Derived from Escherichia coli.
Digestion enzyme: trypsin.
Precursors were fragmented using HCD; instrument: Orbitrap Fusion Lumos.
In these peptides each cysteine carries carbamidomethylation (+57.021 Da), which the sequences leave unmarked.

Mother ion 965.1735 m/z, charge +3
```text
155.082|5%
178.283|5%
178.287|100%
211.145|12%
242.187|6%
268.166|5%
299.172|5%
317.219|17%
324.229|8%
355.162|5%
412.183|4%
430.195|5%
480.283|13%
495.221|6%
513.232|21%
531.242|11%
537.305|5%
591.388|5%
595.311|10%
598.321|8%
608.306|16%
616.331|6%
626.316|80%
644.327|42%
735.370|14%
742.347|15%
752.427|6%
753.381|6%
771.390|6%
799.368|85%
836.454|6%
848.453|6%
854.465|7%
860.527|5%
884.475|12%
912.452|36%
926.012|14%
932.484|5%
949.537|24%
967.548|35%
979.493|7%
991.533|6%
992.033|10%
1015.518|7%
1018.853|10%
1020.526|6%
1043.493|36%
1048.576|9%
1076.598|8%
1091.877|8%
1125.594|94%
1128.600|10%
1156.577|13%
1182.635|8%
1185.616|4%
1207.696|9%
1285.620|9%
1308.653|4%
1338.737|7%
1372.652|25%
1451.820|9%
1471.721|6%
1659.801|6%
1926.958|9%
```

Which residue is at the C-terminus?
Lysine, K.

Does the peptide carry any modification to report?
Yes, as follows: oxidation on M23.

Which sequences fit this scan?
- AATEGTIPLIPGISTVSELMLGM(ox)DYGLK (almost certain)

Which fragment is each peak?
internal-PG at 155.082; internal-IP at 211.145; y2-H2O at 242.187; internal-IPG at 268.166; y3 at 317.219; internal-IPL at 324.229; b4-H2O at 355.162; b5-H2O at 412.183; b5 at 430.195; y4 at 480.283; b6-H2O at 513.232; b6 at 531.242; internal-PLIPGI at 591.388; y5 at 595.311; a7 at 616.331; b7-H2O at 626.316; b7 at 644.327; y7-CH4SO at 735.370; y6 at 742.347; y7 at 799.368; b9-H2O at 836.454; y8-CH4SO at 848.453; b9 at 854.465; y8 at 912.452; b10-H2O at 949.537; b10 at 967.548; y9-CH4SO at 979.493; y19++ at 1020.526; y9 at 1043.493; y21++ at 1125.594; y10 at 1156.577; y11 at 1285.620; y12-CH4SO at 1308.653; y12 at 1372.652; y13 at 1471.721; y15 at 1659.801; y18 at 1926.958

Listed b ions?
b5, b6, b7, b9 and b10.

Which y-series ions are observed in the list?
y3, y4, y5, y6, y7, y8, y9, y10, y11, y12, y13, y15, y18, y19 and y21.